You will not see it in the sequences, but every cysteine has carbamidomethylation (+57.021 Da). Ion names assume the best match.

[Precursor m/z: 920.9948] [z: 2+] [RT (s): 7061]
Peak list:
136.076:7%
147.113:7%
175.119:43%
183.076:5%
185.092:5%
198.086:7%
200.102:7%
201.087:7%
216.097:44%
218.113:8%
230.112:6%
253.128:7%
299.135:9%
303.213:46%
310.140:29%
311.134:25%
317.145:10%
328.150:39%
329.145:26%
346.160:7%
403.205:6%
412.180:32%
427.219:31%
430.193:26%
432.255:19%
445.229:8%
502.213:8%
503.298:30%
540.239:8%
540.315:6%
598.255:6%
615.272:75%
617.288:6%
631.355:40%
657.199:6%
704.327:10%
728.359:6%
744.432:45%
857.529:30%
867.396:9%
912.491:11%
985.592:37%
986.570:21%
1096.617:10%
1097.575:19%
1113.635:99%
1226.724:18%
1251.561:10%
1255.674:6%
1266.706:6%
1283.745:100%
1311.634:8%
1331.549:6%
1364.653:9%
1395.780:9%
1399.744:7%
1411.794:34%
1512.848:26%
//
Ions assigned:
mz,ion
175.119,y1
183.076,b2-H2O
198.086,internal SQ-H2O
200.102,internal QA
201.087,b2
216.097,internal SQ
230.112,internal QT
299.135,internal SQT-H2O
303.213,y2
311.134,b3-H2O
317.145,internal SQT
329.145,b3
412.180,b4-H2O
430.193,b4
432.255,y3
503.298,y4
540.239,b5-H2O
598.255,b6-NH3
615.272,b6
631.355,y5
728.359,b7
744.432,y6
857.529,y7
912.491,p-NH3++
985.592,y8
1096.617,y9-NH3
1097.575,b10
1113.635,y9
1226.724,y10
1266.706,y11-NH3
1283.745,y11
1411.794,y12
1512.848,y13
What it could be:
1. [+42.0106]-ASQTQGIQQLLQAEKR (prob. 99%)
Modified residues: acetylation on the N-terminus
Molecular formula: C77H133N25O27
Explained intensity: 77%
Cleavages seen: 14 of 15
Protein's organism: Mus musculus
Observed mass: 1839.975 Da

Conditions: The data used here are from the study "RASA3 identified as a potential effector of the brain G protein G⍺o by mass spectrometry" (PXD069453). Taxon: Mus musculus. Conditions of this sample: material: whole brain lysate immunoprecipitate; treatment: anti-Gαo IP, GDP; dose: 100 µM nucleotide; extract: gel plug in-gel tryptic digest. Cleavage enzyme: trypsin. Instrument for these spectra: Q Exactive Plus.